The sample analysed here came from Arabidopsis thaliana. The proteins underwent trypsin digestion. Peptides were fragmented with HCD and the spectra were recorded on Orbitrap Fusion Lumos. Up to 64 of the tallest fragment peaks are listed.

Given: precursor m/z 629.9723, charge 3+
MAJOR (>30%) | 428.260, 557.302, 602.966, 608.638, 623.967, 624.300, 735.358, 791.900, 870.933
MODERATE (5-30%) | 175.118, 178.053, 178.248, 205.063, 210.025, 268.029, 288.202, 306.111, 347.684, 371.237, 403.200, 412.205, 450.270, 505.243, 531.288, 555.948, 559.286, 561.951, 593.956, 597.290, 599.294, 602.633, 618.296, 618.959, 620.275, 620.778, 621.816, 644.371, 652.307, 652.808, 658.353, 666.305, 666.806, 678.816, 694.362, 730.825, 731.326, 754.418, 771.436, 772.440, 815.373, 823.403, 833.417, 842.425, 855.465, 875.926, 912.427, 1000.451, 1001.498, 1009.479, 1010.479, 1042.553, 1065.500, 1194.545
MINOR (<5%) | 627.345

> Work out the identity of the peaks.
y1 175.118 | y3 371.237 | y4 428.260 | y5 557.302 | y6 694.362 | y6++ 347.684 | y7 823.403 | y7++ 412.205 | y11++ 678.816 | y12++ 735.358 | y13++ 791.900 | y14++ 842.425 | y14+++ 561.951 | y15++ 870.933 | b2 205.063 | b3 306.111 | b9 1065.500 | b10 1194.545 | b11++ 666.305 | b12++ 730.825 | y7-H2O++ 403.200 | y14-H2O++ 833.417 | b9-CH4SO 1001.498 | precursor-CH4SO+++ 608.638 | precursor-H2O+++ 623.967 | precursor-NH3+++ 624.300 | b11++ 13C 666.806 | b12++ 13C 731.326

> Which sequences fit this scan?
  M[+15.9949]GTLIDRFDEHEGPVR - 0.99